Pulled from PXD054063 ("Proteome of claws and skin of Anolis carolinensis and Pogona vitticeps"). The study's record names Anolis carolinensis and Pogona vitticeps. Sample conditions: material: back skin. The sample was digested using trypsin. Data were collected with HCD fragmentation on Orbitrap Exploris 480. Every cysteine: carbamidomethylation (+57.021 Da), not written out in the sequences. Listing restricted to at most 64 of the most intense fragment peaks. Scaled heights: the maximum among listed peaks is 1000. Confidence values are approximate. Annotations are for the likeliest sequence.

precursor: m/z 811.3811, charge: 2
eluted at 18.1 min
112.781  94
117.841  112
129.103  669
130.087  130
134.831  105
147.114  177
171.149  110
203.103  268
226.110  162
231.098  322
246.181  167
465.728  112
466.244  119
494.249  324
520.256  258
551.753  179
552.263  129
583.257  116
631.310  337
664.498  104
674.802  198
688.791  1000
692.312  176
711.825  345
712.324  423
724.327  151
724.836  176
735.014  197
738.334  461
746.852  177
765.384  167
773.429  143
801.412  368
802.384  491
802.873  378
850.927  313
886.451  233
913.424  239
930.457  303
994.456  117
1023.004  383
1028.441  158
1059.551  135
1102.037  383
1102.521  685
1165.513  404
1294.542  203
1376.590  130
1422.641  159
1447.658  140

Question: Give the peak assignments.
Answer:
| m/z | ion |
|---|---|
| 147.11 | y1 |
| 246.18 | y2 |
| 520.26 | y4 |
| 692.31 | y6 |
| 494.25 | b4 |
| 631.31 | b5 |
| 801.41 | b7 |
| 930.46 | b8 |
| 465.73 | b8++ |
| 1102.52 | b10 |
| 551.75 | b10++ |
| 1376.59 | b12 |
| 688.79 | b12++ |
| 738.33 | b13++ |
| 129.10 | y1-H2O |
| 130.09 | y1-NH3 |
| 913.42 | b8-NH3 |
| 802.38 | prec-H2O++ |
| 802.87 | prec-NH3++ |

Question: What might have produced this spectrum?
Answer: ARHEHAVEGDCNVK (near certain, 99%)

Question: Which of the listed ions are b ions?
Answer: b4, b5, b7, b8, b10, b12 and b13.

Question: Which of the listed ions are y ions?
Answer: y1, y2, y4 and y6.